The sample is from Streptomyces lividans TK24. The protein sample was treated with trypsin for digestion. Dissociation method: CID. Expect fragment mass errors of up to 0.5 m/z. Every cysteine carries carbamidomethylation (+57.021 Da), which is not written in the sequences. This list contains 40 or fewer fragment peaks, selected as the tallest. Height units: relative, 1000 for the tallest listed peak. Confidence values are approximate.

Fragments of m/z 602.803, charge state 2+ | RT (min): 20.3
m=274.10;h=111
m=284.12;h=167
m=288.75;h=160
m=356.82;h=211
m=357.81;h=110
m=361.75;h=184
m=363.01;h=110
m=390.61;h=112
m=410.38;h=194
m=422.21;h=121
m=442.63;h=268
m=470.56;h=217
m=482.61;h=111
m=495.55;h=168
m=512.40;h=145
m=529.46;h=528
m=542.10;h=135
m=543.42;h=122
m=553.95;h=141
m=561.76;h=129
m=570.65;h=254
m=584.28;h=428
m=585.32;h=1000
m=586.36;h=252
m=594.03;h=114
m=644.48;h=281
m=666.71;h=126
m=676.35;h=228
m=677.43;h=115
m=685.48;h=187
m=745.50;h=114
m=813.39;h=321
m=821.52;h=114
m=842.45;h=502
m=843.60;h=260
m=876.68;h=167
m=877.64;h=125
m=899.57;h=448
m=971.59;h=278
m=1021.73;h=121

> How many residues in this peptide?
12 residues in total.

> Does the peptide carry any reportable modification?
Negative.

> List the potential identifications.
  FSAGPTDSPVAR	firm

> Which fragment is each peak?
y5+ = 529.46, y6+ = 644.48, y7+ = 745.50, y8+ = 842.45, y9+ = 899.57, b7+ = 676.35, y5-NH3+ = 512.40, b6-H2O+ = 543.42, p-H2O++ = 594.03, b7+ isotope = 677.43, y8+ isotope = 843.60